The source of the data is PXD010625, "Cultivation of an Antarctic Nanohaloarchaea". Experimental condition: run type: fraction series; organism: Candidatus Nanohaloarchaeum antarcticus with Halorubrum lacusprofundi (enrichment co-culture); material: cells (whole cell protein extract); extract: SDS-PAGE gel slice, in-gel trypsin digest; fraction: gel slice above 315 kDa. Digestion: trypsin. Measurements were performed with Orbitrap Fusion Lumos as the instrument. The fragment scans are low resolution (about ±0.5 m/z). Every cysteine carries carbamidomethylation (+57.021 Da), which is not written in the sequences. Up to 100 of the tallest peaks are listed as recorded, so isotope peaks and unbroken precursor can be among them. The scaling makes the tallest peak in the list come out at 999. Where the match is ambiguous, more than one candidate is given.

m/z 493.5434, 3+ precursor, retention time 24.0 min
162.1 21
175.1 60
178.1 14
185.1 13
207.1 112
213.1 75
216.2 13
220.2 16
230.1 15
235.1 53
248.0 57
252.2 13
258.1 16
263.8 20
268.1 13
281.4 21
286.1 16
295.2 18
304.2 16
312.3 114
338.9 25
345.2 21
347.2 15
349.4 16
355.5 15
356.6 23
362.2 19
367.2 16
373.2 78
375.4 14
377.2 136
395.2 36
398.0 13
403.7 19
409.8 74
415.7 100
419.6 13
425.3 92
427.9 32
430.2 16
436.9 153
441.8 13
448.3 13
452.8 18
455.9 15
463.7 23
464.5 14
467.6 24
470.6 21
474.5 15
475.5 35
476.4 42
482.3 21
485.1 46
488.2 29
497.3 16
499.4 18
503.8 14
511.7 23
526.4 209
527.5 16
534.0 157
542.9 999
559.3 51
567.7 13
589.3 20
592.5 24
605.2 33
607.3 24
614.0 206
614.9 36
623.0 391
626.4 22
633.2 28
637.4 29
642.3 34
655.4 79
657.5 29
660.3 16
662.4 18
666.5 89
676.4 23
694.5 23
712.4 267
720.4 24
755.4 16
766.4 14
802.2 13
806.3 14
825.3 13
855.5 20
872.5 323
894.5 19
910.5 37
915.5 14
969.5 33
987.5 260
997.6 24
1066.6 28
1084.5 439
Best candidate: FSCPDCGETIHR
Confidence: very strong, 99%
Modifications: only the fixed ones
Chemical formula: C60H91N19O21S2
Mass error: +0.4 ppm
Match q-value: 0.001
Precursor neutral mass: 1477.608 Da
Stretches of unproven order: none
Explained peaks: y1+ 175.1, a2+ 207.1, b2+ 235.1, y4++ 263.8, y2+ 312.3, b3-H2O+ 377.2, b3+ 395.2, y10+++ 415.7, y3+ 425.3, y7++ 436.9, y4+ 526.4, y4+ isotope 527.5, y9-H2O++ 534.0, y9++ 542.9, b5+ 607.3, y10-H2O++ 614.0, y10++ 623.0, y5-H2O+ 637.4, y5+ 655.4, y11++ 666.5, y6+ 712.4, y7+ 872.5, y8-H2O+ 969.5, y8+ 987.5, y9-H2O+ 1066.6, y9+ 1084.5